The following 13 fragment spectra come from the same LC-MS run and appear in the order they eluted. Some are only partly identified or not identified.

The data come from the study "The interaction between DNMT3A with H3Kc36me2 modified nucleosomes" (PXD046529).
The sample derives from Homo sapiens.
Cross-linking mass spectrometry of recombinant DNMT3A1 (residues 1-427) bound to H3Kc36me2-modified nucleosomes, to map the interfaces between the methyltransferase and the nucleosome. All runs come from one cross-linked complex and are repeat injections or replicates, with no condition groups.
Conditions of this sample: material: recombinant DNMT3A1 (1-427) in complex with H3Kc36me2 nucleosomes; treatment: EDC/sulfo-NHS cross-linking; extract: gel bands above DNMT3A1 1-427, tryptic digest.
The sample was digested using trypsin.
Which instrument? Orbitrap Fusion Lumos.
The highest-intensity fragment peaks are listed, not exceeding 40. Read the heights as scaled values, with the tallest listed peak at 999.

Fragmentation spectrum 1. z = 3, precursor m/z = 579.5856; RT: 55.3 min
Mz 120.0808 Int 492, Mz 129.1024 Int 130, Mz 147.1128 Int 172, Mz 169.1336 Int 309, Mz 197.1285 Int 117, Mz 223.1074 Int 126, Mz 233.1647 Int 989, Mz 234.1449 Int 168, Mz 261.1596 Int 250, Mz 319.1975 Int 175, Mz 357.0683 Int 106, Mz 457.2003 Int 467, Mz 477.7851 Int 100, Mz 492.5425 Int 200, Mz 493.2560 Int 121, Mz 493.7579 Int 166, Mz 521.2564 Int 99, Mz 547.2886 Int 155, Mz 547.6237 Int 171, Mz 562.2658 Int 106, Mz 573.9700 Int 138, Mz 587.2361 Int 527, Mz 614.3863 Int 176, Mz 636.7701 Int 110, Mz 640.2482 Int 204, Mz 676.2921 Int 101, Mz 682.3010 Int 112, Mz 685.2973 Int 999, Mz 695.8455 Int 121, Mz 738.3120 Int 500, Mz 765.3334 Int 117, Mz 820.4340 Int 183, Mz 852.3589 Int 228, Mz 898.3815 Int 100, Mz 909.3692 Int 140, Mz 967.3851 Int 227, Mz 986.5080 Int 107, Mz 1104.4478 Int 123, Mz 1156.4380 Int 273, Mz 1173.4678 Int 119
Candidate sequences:
* LFP(+15.99)VC(+57.02)HDSDESDTAK - 70%
Fragment ions:
imm. F: 120.08
y1-H2O: 129.10
y1: 147.11
a2: 233.16
b2: 261.16
y3: 319.20
y5: 521.26
y7: 765.33
y8: 852.36
y9: 967.39
y10: 1104.45

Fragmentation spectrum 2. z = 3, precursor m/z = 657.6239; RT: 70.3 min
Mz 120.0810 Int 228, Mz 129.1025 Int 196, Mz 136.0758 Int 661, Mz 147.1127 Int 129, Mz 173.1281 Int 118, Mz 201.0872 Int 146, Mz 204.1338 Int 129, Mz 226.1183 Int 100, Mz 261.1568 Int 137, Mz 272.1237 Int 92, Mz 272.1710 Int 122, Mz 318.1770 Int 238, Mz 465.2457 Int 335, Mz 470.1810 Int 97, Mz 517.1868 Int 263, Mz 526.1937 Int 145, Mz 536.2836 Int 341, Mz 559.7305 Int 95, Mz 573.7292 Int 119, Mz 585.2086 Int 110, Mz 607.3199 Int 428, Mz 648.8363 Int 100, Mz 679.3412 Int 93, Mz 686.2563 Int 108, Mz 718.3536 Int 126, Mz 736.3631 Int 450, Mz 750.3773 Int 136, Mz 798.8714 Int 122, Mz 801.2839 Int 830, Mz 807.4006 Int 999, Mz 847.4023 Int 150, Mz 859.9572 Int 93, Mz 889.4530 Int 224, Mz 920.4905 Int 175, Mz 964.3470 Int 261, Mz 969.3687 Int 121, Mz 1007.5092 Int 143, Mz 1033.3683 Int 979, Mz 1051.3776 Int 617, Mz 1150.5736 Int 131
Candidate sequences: unassigned

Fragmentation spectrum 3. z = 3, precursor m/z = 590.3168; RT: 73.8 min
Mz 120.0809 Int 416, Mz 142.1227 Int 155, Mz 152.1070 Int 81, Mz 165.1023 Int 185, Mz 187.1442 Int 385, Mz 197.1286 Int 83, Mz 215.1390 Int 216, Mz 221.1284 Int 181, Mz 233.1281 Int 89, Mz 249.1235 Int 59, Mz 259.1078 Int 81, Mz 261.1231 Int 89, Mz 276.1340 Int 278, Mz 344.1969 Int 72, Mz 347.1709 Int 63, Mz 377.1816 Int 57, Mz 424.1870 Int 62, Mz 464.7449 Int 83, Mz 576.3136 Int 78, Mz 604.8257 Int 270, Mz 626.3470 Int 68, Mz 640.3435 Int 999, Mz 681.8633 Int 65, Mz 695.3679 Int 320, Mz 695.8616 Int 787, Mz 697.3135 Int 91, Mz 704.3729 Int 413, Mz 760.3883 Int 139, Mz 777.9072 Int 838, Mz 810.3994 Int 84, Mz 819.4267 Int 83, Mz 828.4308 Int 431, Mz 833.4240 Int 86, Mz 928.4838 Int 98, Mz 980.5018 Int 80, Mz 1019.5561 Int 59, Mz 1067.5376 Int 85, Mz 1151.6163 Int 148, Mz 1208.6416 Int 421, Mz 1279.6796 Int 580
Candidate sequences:
* LTFQAGDPYYIS(-18.01)KRK - 20%
* LTFQAGD(-18.01)PYYISKRK - 15%
Localization is not certain.
Fragment ions (best match):
imm. F: 120.08
a2: 187.14
b2-H2O: 197.13
b2: 215.14
internal TF-CO: 221.13
internal PY-CO: 233.13
internal TF: 249.12
internal PY: 261.12
internal FQ: 276.13
b3-H2O: 344.20
internal FQA: 347.17
internal TFQ: 377.18
internal PYY: 424.19
y9++: 576.31
y10++: 604.83
y11++: 640.34
y12-H2O++: 695.37
y12-NH3++: 695.86
y12++: 704.37
y13++: 777.91
y14-H2O++: 819.43
y14++: 828.43
y9: 1151.62
y10: 1208.64
y11: 1279.68

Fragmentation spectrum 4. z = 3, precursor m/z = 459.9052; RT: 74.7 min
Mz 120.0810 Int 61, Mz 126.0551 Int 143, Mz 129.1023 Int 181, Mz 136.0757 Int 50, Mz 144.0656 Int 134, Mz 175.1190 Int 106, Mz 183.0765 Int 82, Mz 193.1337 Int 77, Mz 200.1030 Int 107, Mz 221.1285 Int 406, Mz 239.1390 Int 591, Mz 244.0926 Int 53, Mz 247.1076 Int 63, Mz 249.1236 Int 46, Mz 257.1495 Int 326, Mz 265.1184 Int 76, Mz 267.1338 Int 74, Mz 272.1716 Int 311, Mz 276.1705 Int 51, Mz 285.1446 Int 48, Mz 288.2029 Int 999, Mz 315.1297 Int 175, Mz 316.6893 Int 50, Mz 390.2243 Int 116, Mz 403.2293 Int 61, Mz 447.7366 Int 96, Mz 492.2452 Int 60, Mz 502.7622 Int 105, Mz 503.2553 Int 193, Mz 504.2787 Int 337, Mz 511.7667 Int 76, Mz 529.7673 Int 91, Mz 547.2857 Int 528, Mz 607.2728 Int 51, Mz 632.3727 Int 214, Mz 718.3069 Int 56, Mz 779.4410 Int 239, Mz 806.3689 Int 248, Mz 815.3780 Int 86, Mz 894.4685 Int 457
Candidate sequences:
* (+42.01)-EIAQDFKTDLR - 80%
Fragment ions:
imm. F: 120.08
a1: 144.07
y1: 175.12
internal AQ: 200.10
internal QD: 244.09
a2: 257.15
b2-H2O: 267.13
internal FK: 276.17
b2: 285.14
y2: 288.20
internal AQD: 315.13
y5++: 316.69
y6++: 390.22
y3: 403.23
y7++: 447.74
internal DFKT: 492.25
y8-H2O++: 502.76
y8-NH3++: 503.26
y4: 504.28
y8++: 511.77
y9++: 547.29
y5: 632.37
y6: 779.44
y7: 894.47

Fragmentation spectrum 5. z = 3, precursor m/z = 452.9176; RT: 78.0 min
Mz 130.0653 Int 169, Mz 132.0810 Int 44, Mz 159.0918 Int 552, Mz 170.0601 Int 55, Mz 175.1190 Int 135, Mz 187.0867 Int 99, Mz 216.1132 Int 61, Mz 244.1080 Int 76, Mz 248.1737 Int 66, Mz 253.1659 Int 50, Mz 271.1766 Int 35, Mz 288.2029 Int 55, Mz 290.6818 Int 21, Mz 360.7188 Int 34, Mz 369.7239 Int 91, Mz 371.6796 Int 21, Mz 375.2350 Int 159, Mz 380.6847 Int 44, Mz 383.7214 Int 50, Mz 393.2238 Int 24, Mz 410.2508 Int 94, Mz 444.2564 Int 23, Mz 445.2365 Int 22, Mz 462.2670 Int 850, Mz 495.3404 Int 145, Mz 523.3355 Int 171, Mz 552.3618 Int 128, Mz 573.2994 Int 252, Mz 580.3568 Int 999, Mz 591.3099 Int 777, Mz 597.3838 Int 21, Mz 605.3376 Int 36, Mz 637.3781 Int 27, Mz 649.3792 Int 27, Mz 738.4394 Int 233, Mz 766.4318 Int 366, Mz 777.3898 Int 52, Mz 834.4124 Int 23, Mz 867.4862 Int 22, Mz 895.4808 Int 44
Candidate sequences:
* (+26.02)-LRGGLGWESSLR - 60%
Fragment ions:
imm. W: 159.09
y1: 175.12
internal GW-CO: 216.11
internal GW: 244.11
b5-H2O++: 253.17
y2-NH3: 271.18
y2: 288.20
b6++: 290.68
y3: 375.24
y6-NH3++: 380.68
b7++: 383.72
b4-NH3: 393.22
b4: 410.25
y4-H2O: 444.26
y4-NH3: 445.24
y4: 462.27
a5: 495.34
b5: 523.34
a6: 552.36
y5-H2O: 573.30
b6: 580.36
y5: 591.31
a7: 738.44
b7: 766.43
y6: 777.39
y7: 834.41
a8: 867.49
b8: 895.48

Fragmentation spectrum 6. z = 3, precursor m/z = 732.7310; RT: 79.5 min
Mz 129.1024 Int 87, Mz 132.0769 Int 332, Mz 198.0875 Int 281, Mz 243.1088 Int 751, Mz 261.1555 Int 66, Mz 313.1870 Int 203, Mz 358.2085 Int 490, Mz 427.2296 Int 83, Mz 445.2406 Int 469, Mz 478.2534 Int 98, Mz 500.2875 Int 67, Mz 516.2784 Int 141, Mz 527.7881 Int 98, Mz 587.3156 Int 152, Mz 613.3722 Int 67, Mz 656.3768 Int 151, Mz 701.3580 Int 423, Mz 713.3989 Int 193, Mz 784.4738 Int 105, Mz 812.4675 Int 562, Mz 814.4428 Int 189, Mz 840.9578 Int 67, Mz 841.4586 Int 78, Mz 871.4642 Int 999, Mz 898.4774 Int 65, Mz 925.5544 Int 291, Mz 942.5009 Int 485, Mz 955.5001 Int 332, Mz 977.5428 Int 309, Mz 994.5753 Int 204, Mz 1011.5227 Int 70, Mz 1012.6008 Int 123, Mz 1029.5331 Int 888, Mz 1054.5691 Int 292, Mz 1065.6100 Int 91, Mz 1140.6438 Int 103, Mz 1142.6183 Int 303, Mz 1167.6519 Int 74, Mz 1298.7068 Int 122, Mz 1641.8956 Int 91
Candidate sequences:
* (+57.02)-GQPSKPFVGVLSAGINAASPNK - 60%
Fragment ions:
y1-H2O: 129.10
b2: 243.11
y2: 261.16
internal PSK: 313.19
y3: 358.21
y4-H2O: 427.23
y4: 445.24
b9++: 478.25
internal PFVGV: 500.29
y5: 516.28
b10++: 527.79
y6: 587.32
internal PFVGVL: 613.37
internal PSKPFV: 656.38
y7: 701.36
y8: 814.44
b17++: 840.96
b17++ isotope: 841.46
y9: 871.46
b8: 898.48
y10: 942.50
b9: 955.50
y20++: 977.54
y11-H2O: 1011.52
y11: 1029.53
b10: 1054.57
y12: 1142.62
b11: 1167.65
y14: 1298.71
y17: 1641.90

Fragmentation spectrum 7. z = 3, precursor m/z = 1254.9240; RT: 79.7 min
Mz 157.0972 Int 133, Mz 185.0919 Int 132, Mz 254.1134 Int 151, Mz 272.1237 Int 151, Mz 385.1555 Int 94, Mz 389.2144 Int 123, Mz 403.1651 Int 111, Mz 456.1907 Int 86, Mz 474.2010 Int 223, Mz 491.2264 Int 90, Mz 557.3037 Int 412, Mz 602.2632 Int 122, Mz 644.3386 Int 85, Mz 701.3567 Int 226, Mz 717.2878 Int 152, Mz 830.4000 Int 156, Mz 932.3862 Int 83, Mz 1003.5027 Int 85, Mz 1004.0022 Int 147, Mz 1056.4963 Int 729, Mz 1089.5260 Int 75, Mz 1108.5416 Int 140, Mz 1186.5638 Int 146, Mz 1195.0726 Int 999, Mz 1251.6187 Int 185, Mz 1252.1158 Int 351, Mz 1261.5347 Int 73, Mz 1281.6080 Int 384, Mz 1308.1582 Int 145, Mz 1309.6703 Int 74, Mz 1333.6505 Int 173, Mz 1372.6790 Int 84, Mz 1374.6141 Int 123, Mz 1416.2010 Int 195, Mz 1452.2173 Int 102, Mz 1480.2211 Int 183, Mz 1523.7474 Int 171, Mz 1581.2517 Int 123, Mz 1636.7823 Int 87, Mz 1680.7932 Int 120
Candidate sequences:
* SPSMAQDSGASELLPNGDLE(-18.01)KRSEPQPEEGSPAGGQK - 30%
* SPSMAQDSGASELLPNGDLEKRSE(-18.01)PQPEEGSPAGGQK - 30%
* SPSMAQDSGASELLPNGDLEKRS(-18.01)EPQPEEGSPAGGQK - 25%
Localization is not certain.
Protein match: DNA (cytosine-5)-methyltransferase 3A (DNMT3A, Q9Y6K1)
Fragment ions (best match):
a2: 157.10
b2: 185.09
b3-H2O: 254.11
b3: 272.12
b4-H2O: 385.16
y4: 389.21
b4: 403.17
b5-H2O: 456.19
b5: 474.20
y6: 557.30
b6: 602.26
y7: 644.34
y8: 701.36
b7: 717.29
y9: 830.40
b10: 932.39
y19++: 1003.50
y19++ isotope: 1004.00
y11: 1056.50
y21++: 1089.53
y23-NH3++: 1186.56
y23++: 1195.07
y24++: 1251.62
y24++ isotope: 1252.12
b13: 1261.53
y13: 1281.61
y25++: 1308.16
y26++: 1372.68
b14: 1374.61
y27++: 1416.20
y29++: 1480.22
y30++: 1523.75
y31++: 1581.25
y33++: 1680.79

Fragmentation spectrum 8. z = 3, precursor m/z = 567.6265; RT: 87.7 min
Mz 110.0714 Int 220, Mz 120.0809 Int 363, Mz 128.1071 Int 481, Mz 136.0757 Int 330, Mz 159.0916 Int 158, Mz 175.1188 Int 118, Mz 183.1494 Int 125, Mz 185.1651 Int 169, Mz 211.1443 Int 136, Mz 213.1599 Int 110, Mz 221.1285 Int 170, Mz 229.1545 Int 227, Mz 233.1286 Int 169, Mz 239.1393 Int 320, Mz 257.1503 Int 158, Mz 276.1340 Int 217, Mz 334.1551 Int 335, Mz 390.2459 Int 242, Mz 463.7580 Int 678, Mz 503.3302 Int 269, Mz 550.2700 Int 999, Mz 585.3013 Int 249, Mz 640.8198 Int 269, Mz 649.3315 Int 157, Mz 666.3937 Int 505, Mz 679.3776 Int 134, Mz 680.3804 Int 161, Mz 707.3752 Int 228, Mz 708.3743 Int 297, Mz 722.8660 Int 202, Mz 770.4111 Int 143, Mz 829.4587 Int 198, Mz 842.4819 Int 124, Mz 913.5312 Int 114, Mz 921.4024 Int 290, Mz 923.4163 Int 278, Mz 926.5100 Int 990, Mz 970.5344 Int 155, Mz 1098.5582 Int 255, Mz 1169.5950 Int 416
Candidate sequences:
* (+42.01)-LTFQAGDPYYISKR - 85%
Calculated mass: 1699.8570 Da | Mass error: +0.4 ppm | Share of listed intensity explained: 60% | Protein match: DNA (cytosine-5)-methyltransferase 3A (DNMT3A, Q9Y6K1) | Order taken from the database: L1-T2, G6-D7, S12-K13
Fragment ions:
imm. F: 120.08
a1: 128.11
imm. Y: 136.08
y1: 175.12
a2: 229.15
b2-H2O: 239.14
b2: 257.15
internal FQ: 276.13
y3: 390.25
y7++: 463.76
y4: 503.33
y10++: 585.30
y11-NH3++: 640.82
y11++: 649.33
y5: 666.39
y12++: 722.87
y6: 829.46
y7: 926.51
y9: 1098.56
y10: 1169.60

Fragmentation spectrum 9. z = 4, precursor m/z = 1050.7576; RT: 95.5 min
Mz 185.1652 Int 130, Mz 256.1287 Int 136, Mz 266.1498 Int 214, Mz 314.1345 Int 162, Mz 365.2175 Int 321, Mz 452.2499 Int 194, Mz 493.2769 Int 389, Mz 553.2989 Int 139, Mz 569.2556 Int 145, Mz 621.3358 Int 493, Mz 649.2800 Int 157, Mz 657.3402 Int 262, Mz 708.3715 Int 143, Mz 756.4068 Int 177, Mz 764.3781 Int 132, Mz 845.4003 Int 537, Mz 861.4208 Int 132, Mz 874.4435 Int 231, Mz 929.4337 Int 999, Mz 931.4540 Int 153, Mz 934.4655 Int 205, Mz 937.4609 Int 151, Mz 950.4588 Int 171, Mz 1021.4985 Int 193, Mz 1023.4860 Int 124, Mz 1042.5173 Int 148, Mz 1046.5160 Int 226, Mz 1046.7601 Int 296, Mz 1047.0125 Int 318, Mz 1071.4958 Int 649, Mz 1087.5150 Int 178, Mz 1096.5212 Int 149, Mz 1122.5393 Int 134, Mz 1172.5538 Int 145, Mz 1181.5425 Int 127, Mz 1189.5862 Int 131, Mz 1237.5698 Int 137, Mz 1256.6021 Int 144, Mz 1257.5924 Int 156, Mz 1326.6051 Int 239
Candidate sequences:
* (+42.01)-WVMWFGDGKFSVVC(+57.02)VEKLMPLSSFC(+57.02)SAFHQATYNK via the M+1 peak - 30%
* WVMWFGDGK(+42.01)FSVVC(+57.02)VEKLMPLSSFC(+57.02)SAFHQATYNK via the M+1 peak - 20%
* WVMWFGDGKFSVVC(+57.02)VEK(+42.01)LMPLSSFC(+57.02)SAFHQATYNK via the M+1 peak - 10%
Localization is not certain.
Fragment ions (best match):
y7: 861.42
y16++: 929.43
y11: 1326.61

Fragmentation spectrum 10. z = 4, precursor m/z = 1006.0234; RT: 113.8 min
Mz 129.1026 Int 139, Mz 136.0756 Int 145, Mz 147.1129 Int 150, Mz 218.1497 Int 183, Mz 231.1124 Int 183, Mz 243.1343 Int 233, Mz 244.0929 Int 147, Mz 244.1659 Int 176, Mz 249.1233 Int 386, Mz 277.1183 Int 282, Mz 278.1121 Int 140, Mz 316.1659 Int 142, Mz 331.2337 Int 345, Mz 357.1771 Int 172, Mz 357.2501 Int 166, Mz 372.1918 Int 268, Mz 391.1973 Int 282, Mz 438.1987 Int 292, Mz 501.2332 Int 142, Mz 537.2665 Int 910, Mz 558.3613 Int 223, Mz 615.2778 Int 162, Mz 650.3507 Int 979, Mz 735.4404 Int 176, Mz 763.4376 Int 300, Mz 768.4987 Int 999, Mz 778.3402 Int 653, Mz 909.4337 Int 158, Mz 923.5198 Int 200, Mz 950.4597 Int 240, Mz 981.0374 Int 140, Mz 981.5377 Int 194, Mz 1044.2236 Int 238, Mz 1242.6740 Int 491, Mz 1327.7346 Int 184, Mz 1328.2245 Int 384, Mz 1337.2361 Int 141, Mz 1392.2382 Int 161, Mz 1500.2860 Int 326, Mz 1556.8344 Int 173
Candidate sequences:
* EFLENYLLTDEGLE(-18.01)AVNKDKPLGAVALKSYEEELAK - 10%
* EFLENYLLTDEGLEAVNKDKPLGAVALKSYE(-18.01)EELAK - 5%
* EFLENYLLTDEGLEAVNKDKPLGAVALKSYEE(-18.01)ELAK - 5%
* EFLENYLLTDEGLEAVNKDKPLGAVALKSYEEE(-18.01)LAK - 5%
Localization is not certain.
Fragment ions (best match):
y1-H2O: 129.10
imm. Y: 136.08
y1: 147.11
y2: 218.15
internal LE: 243.13
internal EN: 244.09
a2: 249.12
b2: 277.12
internal NY: 278.11
y3: 331.23
internal LEN: 357.18
b3-H2O: 372.19
internal NYL: 391.20
b4-H2O: 501.23
b5-H2O: 615.28
b6-H2O: 778.34
b7: 909.43
y17++: 923.52
y8-H2O: 950.46
y18++: 981.04
y18++ isotope: 981.54
y23++: 1242.67
y25++: 1327.73
y26++: 1392.24
y28++: 1500.29
y29++: 1556.83

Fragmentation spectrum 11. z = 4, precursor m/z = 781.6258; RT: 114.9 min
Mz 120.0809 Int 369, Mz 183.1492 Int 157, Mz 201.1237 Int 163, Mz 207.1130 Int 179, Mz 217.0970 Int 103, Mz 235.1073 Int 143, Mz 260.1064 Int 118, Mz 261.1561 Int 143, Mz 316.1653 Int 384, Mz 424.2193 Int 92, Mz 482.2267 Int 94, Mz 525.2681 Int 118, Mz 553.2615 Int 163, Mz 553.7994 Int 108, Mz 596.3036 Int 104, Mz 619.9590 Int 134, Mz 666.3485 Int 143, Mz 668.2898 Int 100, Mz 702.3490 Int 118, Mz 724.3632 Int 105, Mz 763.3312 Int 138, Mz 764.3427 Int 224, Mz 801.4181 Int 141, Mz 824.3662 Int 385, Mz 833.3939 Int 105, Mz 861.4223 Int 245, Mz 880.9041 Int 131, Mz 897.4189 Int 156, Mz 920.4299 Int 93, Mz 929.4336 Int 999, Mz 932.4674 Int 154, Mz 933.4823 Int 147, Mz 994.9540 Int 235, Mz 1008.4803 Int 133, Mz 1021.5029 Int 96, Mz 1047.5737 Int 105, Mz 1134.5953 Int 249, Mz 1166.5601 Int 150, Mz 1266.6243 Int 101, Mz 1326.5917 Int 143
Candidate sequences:
* FSVVC(+57.02)VEK(+57.02)LM(+15.99)PLSSFC(+57.02)SAFHQATYNK - 50%
* FSVVC(+57.02)VE(+57.02)KLM(+15.99)PLSSFC(+57.02)SAFHQATYNK - 20%
Localization is not certain.
Fragment ions (best match):
imm. F: 120.08
internal LS: 201.12
a2: 207.11
b2-H2O: 217.10
b2: 235.11
internal VC(+57.02): 260.11
y2: 261.16
b3-H2O: 316.17
y3: 424.22
y4: 525.27
y5: 596.30
y16+++: 619.96
y6: 724.36
y14++: 824.37
y7: 861.42
y15++: 880.90
y16-H2O++: 920.43
y16++: 929.43
y10: 1166.56
b10: 1266.62
y11: 1326.59

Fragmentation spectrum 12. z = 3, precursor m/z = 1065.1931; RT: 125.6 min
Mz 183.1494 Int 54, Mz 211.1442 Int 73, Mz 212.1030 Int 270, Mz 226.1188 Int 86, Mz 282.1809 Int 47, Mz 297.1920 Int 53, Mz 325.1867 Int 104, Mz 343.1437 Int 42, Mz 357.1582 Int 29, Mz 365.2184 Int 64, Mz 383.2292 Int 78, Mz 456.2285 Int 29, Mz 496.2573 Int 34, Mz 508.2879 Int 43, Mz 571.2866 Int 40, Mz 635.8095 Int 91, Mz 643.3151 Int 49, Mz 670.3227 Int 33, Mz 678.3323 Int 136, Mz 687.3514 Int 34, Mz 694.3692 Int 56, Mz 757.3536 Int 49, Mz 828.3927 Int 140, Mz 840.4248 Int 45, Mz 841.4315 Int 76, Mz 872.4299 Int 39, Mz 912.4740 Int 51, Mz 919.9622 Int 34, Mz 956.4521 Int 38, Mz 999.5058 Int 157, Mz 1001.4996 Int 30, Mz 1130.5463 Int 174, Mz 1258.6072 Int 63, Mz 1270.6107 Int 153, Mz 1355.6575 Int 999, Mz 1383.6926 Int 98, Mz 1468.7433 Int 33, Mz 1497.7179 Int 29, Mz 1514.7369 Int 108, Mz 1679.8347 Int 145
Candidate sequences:
* (+26.02)-IAATMENAQKGEIMPNIPQMSAFWYAVR - 90%
Calculated mass: 3192.5559 Da | Mass error: +0.5 ppm | Share of listed intensity explained: 95% | Protein match: Maltose/maltodextrin-binding periplasmic protein (malE, P0AEX9) | Order taken from the database: I1-A2, M5-E6, K10-G11, P15-N16, Y25-R28
Fragment ions:
a2: 183.15
b2: 211.14
internal PN: 212.10
internal PQ: 226.12
b3: 282.18
internal PNI: 325.19
internal MPN: 343.14
internal PQM: 357.16
b4-H2O: 365.22
b4: 383.23
internal IMPN: 456.23
b5-H2O: 496.26
y4: 508.29
b11++: 571.29
b12++: 635.81
b6: 643.32
y11++: 678.33
y5: 694.37
b7: 757.35
b8: 828.39
y14++: 840.42
y6: 841.43
y7: 912.47
b17++: 919.96
b9: 956.45
y8: 999.51
y9: 1130.55
y10: 1258.61
b12: 1270.61
y11: 1355.66
b13: 1383.69
y12: 1468.74
b14-NH3: 1497.72
b14: 1514.74
y14: 1679.83

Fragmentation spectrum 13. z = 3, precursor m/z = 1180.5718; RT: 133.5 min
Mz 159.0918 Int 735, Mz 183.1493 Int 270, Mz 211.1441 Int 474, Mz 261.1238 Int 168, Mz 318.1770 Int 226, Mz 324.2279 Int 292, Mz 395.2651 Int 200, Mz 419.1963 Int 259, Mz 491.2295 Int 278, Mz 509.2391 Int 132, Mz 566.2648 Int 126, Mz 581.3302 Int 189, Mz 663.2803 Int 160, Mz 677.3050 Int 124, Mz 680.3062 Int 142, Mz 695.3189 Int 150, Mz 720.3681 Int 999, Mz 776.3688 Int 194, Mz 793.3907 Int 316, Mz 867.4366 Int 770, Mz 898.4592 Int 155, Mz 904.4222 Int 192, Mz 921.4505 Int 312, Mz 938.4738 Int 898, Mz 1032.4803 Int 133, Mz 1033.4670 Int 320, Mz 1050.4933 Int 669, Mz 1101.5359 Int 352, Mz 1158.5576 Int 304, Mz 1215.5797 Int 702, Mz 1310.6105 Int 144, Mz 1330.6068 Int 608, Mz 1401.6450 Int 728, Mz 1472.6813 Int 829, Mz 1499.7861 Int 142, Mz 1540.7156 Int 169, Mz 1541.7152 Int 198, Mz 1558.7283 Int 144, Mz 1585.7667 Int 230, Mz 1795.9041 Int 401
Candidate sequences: unassigned